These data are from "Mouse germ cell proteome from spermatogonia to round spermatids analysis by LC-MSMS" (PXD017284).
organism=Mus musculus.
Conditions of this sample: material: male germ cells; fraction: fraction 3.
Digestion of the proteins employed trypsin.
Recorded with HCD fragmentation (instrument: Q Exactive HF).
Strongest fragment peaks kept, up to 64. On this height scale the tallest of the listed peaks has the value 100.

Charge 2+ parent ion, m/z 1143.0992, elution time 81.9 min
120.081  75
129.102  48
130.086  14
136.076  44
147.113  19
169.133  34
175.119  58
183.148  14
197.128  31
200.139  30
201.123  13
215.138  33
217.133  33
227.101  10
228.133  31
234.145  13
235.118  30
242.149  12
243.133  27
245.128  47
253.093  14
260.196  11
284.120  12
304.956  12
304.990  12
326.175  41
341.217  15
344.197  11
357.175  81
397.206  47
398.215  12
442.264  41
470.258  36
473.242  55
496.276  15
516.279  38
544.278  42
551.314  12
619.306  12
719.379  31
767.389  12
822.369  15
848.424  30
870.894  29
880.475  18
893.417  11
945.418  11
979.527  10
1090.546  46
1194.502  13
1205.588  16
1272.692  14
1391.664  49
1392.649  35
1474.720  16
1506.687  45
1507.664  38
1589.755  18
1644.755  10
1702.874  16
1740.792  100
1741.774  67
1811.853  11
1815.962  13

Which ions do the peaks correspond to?
147.113 -> y1; 234.145 -> y2; 551.314 -> y5; 767.389 -> y7; 880.475 -> y8; 979.527 -> y9; 1272.692 -> y12; 1474.720 -> y14; 1589.755 -> y15; 1702.874 -> y16; 1815.962 -> y17; 243.133 -> b2; 357.175 -> b3; 470.258 -> b4; 129.102 -> y1-H2O; 130.086 -> y1-NH3; 215.138 -> a2; 442.264 -> a4; 341.217 -> int. NIL; 120.081 -> immonium F

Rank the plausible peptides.
LENILLDSN[Deamidated]GHVVLTDFGLSK, 0.95

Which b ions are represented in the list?
b2, b3 and b4.

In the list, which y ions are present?
y1, y2, y5, y7, y8, y9, y12, y14, y15, y16 and y17.

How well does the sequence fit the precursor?
The computed m/z is 1143.1048; the error is therefore -4.9 ppm.